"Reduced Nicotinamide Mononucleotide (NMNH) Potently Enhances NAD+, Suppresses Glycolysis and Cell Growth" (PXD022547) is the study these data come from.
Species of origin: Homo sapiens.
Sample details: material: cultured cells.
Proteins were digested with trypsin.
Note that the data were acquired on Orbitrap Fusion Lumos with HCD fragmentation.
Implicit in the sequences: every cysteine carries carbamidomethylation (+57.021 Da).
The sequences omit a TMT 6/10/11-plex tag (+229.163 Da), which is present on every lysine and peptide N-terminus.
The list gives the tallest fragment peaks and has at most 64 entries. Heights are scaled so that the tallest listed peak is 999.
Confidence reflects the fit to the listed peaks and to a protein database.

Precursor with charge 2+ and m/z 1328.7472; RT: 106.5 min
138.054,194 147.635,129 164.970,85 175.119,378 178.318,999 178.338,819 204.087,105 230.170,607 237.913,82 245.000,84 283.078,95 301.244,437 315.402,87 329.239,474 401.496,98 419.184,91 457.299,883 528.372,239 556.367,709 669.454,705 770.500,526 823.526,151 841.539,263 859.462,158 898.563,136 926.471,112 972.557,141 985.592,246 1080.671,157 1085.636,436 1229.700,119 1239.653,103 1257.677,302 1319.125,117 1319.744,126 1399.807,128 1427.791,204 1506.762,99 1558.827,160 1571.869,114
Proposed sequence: VQVLTAGSLMGLGDIISQQLVER (99%)
Mods: only the fixed ones
Molecular formula: C113[13C]4H203N30[15N]O36S
Share of listed intensity explained: 71%
Protein: Mitochondrial inner membrane protein Mpv17 (MPV17, P39210)
Protein positions: 18-40
Order not shown by the fragments: G11-L12, G13-D14, S17-E22
Fragment matches: 457.299 -> b2 | 556.367 -> b3 | 669.454 -> b4 | 230.170 -> intact tag | 770.500 -> b5 | 329.239 -> b1 | 301.244 -> a1 | 1085.636 -> y9 | 175.119 -> y1 | 1257.677 -> y11 | 841.539 -> b6 | 985.592 -> b8 | 528.372 -> a3 | 1427.791 -> y13 | 1558.827 -> y14 | 859.462 -> y7 | 1080.671 -> b9-18 | 823.526 -> b6-18 | 972.557 -> y8 | 898.563 -> b7 | 1399.807 -> b12 | 1319.744 -> parent-18^2+ | 1229.700 -> b10 | 1571.869 -> b14 | 1239.653 -> y11-18